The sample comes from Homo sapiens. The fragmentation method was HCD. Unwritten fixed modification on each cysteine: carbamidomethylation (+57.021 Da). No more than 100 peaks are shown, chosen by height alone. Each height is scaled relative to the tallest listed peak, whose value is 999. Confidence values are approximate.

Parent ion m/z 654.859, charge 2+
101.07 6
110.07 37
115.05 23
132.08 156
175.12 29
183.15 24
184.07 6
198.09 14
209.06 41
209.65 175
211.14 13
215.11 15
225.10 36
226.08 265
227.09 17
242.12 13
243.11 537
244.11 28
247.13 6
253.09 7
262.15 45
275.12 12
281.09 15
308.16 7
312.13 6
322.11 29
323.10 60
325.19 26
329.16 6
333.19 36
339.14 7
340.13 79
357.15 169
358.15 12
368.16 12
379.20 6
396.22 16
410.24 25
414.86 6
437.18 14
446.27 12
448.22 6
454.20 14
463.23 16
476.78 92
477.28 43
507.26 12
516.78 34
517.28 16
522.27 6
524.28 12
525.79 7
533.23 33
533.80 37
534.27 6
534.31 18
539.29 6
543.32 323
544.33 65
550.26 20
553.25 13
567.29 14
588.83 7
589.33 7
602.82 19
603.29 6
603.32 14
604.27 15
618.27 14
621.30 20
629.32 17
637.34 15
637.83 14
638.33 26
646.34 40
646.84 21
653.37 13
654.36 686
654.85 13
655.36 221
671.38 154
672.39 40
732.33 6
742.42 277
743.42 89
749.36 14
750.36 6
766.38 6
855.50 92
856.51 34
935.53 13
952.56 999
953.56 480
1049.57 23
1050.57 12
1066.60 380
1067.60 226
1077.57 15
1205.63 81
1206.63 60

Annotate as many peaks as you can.
175.12: y1 +R, 262.15: y2 +S, 333.19: y3 +A, 446.27: y4 +L, 543.32: y5 +P, 671.38: y6 +Q, 742.42: y7 +A, 855.50: y8 +I, 952.56: y9 +P, 476.78: y9(2+), 1066.60: y10 +N, 533.80: y10(2+), 243.11: b2 +NQ, 357.15: b3 +N, 454.20: b4 +P, 567.29: b5 +I, 638.33: b6 +A, 766.38: b7 +Q, 935.53: y9-17, 1049.57: y10-17, 588.83: y11-18(2+), 225.10: b2-18, 226.08: b2-17, 339.14: b3-18, 340.13: b3-17, 437.18: b4-17, 550.26: b5-17, 621.30: b6-17, 749.36: b7-17, 215.11: a2, 329.16: a3, 539.29: a5, 646.34: precursor-17(2+), 654.85: precursor(2+), 183.15: int. PI-28, 211.14: int. PI, 325.19: int. NPI, 396.22: int. NPIA, 410.24: int. PIAQ, 101.07: immonium Q, 227.09: b2-17 13C, 244.11: b2 13C, 358.15: b3 13C, 477.28: y9(2+) 13C, 534.31: y10(2+) 13C, 544.33: y5 13C, 589.33: y11-18(2+) 13C, 646.84: precursor-17(2+) 13C, 672.39: y6 13C, 743.42: y7 13C, 750.36: b7-17 13C, 856.51: y8 13C, 953.56: y9 13C, 1050.57: y10-17 13C, 1067.60: y10 13C

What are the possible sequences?
NQNPIAQPLASR 99%